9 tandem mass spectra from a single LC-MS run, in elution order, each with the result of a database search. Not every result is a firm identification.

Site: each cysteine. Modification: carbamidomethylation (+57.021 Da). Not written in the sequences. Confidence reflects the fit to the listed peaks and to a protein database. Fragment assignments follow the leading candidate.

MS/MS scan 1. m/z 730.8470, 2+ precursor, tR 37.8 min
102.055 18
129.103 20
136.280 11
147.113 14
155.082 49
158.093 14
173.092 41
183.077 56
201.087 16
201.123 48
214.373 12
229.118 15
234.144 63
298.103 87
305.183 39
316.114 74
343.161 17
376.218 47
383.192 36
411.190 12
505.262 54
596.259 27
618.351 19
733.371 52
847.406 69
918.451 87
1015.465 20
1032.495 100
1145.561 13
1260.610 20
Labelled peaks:
102.055 a1
129.103 y1-H2O
147.113 y1
298.103 b3-H2O
316.114 b3
411.190 b4-H2O
1015.465 y9-NH3
1032.495 y9
1145.561 y10
Peptide call: EGEIVRDDSTDPK
P(correct): 0.90
Monoisotopic mass: 1459.6791 Da
Neutral mass: 1459.679 Da

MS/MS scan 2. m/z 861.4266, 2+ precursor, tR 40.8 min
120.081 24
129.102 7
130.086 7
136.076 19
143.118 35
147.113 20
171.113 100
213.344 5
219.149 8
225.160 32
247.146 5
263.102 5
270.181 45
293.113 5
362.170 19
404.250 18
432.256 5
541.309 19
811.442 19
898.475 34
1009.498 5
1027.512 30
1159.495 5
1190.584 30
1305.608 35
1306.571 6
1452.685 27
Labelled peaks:
120.081 imm F
129.102 y1-H2O
130.086 y1-NH3
136.076 imm Y
143.118 a2
147.113 y1
171.113 b2
219.149 internal VF-CO
247.146 internal VF
263.102 internal FD
270.181 b3
293.113 internal YE
362.170 internal VFD
404.250 y4
541.309 y5
811.442 y8
898.475 y9
1009.498 y10-H2O
1027.512 y10
1190.584 y11
1305.608 y12
1452.685 y13
Peptide call: VAVFDYESGNVHSAVK
P(correct): 0.99
Monoisotopic mass: 1720.8420 Da
Neutral mass: 1720.839 Da

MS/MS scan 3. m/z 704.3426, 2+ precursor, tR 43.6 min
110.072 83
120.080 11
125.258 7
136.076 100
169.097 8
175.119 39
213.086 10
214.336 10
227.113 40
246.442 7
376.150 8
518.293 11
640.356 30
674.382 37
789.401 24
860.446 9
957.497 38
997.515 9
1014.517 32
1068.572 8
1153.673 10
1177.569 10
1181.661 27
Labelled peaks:
136.076 imm Y
169.097 internal PA
175.119 y1
213.086 b2-H2O
376.150 b3-H2O
518.293 y4
674.382 y6
789.401 y7
860.446 y8
957.497 y9
1014.517 y10
Peptide call: ETYGPADGVTLER
P(correct): 0.99
Monoisotopic mass: 1406.6678 Da
Neutral mass: 1406.671 Da

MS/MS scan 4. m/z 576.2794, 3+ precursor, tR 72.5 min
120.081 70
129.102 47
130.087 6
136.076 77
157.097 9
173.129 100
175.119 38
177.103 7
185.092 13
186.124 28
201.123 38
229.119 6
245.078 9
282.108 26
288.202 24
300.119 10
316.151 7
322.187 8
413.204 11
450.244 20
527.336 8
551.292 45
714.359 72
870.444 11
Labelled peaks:
120.081 imm F
129.102 internal GV-CO
136.076 imm Y
157.097 internal GV
173.129 a2
175.119 y1
185.092 internal PS
201.123 b2
229.119 internal ID
245.078 internal DE
282.108 internal DPS-H2O
300.119 internal DPS
316.151 b3
322.187 y2
413.204 b4
450.244 y3
551.292 y4
714.359 y5
870.444 y7
Peptide call: SIDPSLDEGVYTQFR
P(correct): 0.99
Monoisotopic mass: 1725.8210 Da
Neutral mass: 1725.816 Da

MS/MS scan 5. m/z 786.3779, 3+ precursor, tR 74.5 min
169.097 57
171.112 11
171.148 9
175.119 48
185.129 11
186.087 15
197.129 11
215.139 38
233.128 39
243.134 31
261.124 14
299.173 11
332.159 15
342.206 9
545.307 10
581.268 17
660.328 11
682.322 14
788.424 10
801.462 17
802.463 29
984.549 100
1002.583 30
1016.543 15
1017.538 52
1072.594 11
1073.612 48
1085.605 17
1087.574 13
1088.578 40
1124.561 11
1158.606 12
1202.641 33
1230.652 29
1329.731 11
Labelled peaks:
169.097 b2
175.119 y1
332.159 b3
545.307 y5
660.328 y6
788.424 y7
984.549 y9
1085.605 y10
Peptide call: APYFDGMTM[+15.9949]ELTPVKDIEGAR
P(correct): 0.50
Competing matches: APYFDGM[+15.9949]TMELTPVKDIEGAR - 0.40
Neutral mass: 2356.112 Da

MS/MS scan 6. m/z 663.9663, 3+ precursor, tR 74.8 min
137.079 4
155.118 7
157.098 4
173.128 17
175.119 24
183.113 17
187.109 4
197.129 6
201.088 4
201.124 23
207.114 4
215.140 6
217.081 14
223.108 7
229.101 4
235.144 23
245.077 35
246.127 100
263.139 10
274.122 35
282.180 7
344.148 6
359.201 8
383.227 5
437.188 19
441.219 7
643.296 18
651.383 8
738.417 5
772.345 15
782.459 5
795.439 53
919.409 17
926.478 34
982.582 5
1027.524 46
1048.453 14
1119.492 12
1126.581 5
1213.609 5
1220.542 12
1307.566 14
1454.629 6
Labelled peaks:
175.119 y1
201.088 internal AE
235.144 internal YV-CO
246.127 a2
263.139 internal YV
274.122 b2
437.188 b3
441.219 y3
643.296 y5
772.345 y6
919.409 y7
1048.453 y8
1119.492 y9
1220.542 y10
1307.566 y11
1454.629 y12
Peptide call: CLYVFSTAEFEAMHER
P(correct): 0.99
Monoisotopic mass: 1988.8761 Da
Neutral mass: 1988.877 Da
Likely interfering peptide: LSVTMGSYSLLR (2+), giving b2 201.124, y5 651.383, y6 738.417, y7 795.439, y8 926.478, y9 1027.524

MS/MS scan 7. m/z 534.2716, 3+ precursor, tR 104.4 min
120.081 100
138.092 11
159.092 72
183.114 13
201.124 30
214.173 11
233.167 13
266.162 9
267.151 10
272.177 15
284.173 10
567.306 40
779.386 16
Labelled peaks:
120.081 imm F
159.092 imm W
201.124 a2
266.162 y2-H2O
284.173 y2
567.306 y4
779.386 y6
Peptide call: EVWIFFPDPWHK
P(correct): 0.90
Monoisotopic mass: 1599.7874 Da
Neutral mass: 1599.793 Da

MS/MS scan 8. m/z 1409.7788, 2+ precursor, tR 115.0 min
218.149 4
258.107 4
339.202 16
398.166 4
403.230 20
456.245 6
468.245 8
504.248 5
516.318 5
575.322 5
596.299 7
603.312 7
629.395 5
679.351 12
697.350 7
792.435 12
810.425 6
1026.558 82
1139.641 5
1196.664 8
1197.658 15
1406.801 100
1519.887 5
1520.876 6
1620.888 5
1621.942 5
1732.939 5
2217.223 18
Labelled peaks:
218.149 y2
258.107 internal QE
339.202 internal PIQ
398.166 internal PGQD
403.230 y4
456.245 b5
468.245 internal PIQE
516.318 y5
575.322 a6
603.312 b6
629.395 y6
697.350 internal PIQEQT
1026.558 y10
1139.641 y11
1196.664 y12
1406.801 y14
1519.887 y15
Peptide call: GIVDAFPIQEQTIPLGLPGQDIIGQAK
P(correct): 0.90
Monoisotopic mass: 2817.5276 Da
Neutral mass: 2817.543 Da

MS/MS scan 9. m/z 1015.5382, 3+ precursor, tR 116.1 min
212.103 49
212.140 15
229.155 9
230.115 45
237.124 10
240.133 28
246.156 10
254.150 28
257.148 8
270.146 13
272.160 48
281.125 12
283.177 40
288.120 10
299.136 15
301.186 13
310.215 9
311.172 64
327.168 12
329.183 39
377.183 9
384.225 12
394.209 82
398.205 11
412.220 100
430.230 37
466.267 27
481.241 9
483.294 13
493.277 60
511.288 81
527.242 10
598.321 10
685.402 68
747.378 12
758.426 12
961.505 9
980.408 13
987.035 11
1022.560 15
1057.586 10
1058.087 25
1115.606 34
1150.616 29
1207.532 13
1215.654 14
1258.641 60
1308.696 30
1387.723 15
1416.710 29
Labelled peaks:
212.103 internal AGT-H2O
230.115 internal AGT
254.150 b3-H2O
272.160 b3
288.120 internal SEA
301.186 a4
311.172 b4-H2O
329.183 b4
412.220 b5-H2O
430.230 b5
511.288 b6-H2O
598.321 b7-H2O
685.402 y7
758.426 y14²⁺
961.505 y9
1057.586 y20²⁺
1150.616 y22²⁺
1258.641 y24²⁺
Peptide call: SLAGTVSEADAALDLDLLATRFEGPALATR
P(correct): 0.90
Monoisotopic mass: 3043.5826 Da
Neutral mass: 3043.593 Da

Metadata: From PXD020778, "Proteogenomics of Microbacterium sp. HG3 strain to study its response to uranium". The biological source of the sample is Microbacterium sp. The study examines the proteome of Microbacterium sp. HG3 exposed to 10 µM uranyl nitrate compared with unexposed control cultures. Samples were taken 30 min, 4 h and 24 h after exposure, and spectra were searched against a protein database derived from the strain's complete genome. Experimental condition: strain: HG3. The sample was digested using trypsin. MS used: Q Exactive HF.